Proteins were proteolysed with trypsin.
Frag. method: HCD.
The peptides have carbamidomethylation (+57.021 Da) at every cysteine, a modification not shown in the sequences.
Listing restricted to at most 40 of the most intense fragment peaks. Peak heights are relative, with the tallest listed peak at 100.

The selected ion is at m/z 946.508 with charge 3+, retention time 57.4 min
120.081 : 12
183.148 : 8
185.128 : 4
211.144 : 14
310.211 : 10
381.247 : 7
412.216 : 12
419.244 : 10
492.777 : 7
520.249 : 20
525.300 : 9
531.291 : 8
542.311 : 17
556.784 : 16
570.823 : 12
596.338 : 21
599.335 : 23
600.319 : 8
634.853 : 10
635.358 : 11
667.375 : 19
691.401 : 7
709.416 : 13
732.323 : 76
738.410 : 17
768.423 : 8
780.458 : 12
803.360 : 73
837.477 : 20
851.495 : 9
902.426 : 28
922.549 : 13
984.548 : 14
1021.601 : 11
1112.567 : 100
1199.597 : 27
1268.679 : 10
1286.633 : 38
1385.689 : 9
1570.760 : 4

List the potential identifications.
ALPGSAVLAAAVFVGGAVSSPLVAPDNGSSR (prob. 98%)

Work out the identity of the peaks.
* 520.249 = y5
* 732.323 = y7
* 803.360 = y8
* 902.426 = y9
* 1112.567 = y11
* 556.784 = y11(2+)
* 1199.597 = y12
* 1286.633 = y13
* 1385.689 = y14
* 1570.760 = y17
* 185.128 = b2
* 596.338 = b7
* 709.416 = b8
* 780.458 = b9
* 851.495 = b10
* 1021.601 = b12
* 691.401 = b8-H2O
* 183.148 = LP-CO internal
* 211.144 = LP internal
* 310.211 = PLV internal
* 381.247 = PLVA internal
* 412.216 = PGSAV internal
* 525.300 = PGSAVL internal
* 120.081 = imm(F)

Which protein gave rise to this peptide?
RELT-like protein 1 (RELL1, Q8IUW5), residues 5 to 35.

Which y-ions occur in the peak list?
y5, y7, y8, y9, y11, y12, y13, y14 and y17.

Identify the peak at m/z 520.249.
That's y5 at m/z 520.249, in other words the last 5 residues (NGSSR), charge 1+.